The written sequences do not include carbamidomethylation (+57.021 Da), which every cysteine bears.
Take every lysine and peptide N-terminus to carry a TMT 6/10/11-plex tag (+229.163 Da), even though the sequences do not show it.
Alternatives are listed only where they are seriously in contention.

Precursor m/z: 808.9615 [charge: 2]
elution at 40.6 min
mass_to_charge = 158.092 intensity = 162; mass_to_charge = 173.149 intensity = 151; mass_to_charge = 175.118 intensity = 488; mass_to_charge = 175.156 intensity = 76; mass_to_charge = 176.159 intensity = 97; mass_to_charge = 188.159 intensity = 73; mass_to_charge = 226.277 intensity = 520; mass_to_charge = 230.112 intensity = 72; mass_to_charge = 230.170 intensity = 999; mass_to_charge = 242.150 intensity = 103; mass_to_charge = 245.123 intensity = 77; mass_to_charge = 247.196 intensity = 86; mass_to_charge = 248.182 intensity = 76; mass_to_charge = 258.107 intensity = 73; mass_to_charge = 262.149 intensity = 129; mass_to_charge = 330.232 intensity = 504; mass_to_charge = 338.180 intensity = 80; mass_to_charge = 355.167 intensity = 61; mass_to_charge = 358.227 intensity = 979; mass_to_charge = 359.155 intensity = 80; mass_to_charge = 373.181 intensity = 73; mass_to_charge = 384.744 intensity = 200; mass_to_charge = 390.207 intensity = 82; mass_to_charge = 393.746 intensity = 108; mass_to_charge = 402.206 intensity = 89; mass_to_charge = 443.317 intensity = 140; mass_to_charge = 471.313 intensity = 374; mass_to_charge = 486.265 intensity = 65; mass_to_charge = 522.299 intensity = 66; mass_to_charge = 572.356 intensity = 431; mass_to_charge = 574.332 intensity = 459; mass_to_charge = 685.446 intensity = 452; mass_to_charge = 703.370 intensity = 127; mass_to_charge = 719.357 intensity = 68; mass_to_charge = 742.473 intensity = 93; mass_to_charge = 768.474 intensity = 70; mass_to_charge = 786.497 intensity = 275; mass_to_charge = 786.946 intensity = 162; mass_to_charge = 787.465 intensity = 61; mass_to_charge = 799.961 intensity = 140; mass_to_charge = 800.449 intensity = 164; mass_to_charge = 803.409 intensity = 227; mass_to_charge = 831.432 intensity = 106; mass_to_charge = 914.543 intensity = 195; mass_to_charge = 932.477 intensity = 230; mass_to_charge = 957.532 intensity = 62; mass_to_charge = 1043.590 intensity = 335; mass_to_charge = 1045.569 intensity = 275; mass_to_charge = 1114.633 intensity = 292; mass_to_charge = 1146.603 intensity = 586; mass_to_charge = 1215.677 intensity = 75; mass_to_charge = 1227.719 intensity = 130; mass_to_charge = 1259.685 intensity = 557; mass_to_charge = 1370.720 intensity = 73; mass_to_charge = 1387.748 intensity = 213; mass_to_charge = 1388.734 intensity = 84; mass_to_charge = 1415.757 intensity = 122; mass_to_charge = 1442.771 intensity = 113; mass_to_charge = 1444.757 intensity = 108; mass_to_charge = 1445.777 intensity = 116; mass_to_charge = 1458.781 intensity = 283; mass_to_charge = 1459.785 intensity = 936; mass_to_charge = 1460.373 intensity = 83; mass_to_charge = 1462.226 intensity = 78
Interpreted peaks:
ion	m/z
y1-NH3+	158.092
y1+	175.118
int. TQ	230.112
whole tag	230.170
int. LQ	242.150
y2-NH3+	245.123
int. QE	258.107
y2+	262.149
a1+	330.232
b1+	358.227
int. TQE	359.155
y3-NH3+	373.181
y3+	390.207
a2+	443.317
b2+	471.313
y4-NH3+	486.265
b3+	572.356
y5+	574.332
b4+	685.446
y6+	703.370
b5-H2O+	768.474
b5+	786.497
p-H2O++	799.961
p-NH3++	800.449
y7+	831.432
b6+	914.543
y8+	932.477
b7+	1043.590
y9+	1045.569
b8+	1114.633
y10+	1146.603
b9+	1227.719
y11+	1259.685
Putative peptide: QLTLTQEALQSR - confident, 99%
Calculated mass: 1615.9096 Da | Precursor error: -0.7 ppm | Bonds covered: 11 of 11 | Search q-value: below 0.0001 | Neutral mass: 1615.908 Da | Order not shown by the fragments: none

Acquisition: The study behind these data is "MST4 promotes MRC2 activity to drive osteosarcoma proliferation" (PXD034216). The sample was taken from Homo sapiens. Experimental condition: strain: SaOS-2; material: osteosarcoma cells; tmt mix: MST4 overexpression and empty vector control, three replicates each. Proteins were digested with trypsin. Fragmentation was carried out by HCD, with Orbitrap Fusion as the instrument.